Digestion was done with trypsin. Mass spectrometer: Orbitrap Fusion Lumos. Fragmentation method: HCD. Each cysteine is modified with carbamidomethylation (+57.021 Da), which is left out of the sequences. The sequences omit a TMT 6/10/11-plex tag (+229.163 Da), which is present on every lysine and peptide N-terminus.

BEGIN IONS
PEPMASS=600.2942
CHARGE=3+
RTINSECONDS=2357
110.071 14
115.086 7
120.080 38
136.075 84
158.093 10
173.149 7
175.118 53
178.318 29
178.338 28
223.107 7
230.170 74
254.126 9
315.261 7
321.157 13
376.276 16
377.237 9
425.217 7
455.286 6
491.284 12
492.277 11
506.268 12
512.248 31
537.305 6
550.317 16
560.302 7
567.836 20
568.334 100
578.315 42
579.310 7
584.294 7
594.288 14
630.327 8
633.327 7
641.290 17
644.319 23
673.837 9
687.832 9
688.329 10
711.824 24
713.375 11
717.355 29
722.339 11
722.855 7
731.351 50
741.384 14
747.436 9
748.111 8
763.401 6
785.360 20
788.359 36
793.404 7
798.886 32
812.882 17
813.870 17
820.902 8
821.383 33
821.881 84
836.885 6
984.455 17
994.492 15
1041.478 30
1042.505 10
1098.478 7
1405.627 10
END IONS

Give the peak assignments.
* 175.118 = y1 +R
* 425.217 = y3 +SY
* 512.248 = y4 +S
* 641.290 = y5 +E
* 788.359 = y6 +F
* 711.824 = y13^2
* 377.237 = b1 +F
* 491.284 = b3 +GG
* 578.315 = b4 +S
* 741.384 = b5 +Y
* 506.268 = b8^2 +GGR
* 644.319 = b10^2 +FE
* 687.832 = b11^2 +S
* 731.351 = b12^2 +S
* 812.882 = b13^2 +Y
* 158.093 = y1-NH3
* 321.157 = y2-NH3
* 984.455 = y8-NH3
* 1041.478 = y9-NH3
* 1405.627 = y13-NH3
* 560.302 = b4-H2O
* 994.492 = b8-NH3
* 722.339 = b12-H2O^2
* 550.317 = a4
* 594.288 = precursor-H2O^3
* 120.080 = Imm-F
* 136.075 = Imm-Y
* 230.170 = cleaved tag
* 688.329 = b11^2 iso1

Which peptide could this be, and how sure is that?
1. FGGSYGGRFESSYR (very high, 99%)

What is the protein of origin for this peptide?
DBIRD complex subunit ZNF326 (ZNF326, Q5BKZ1), residues 103 to 116.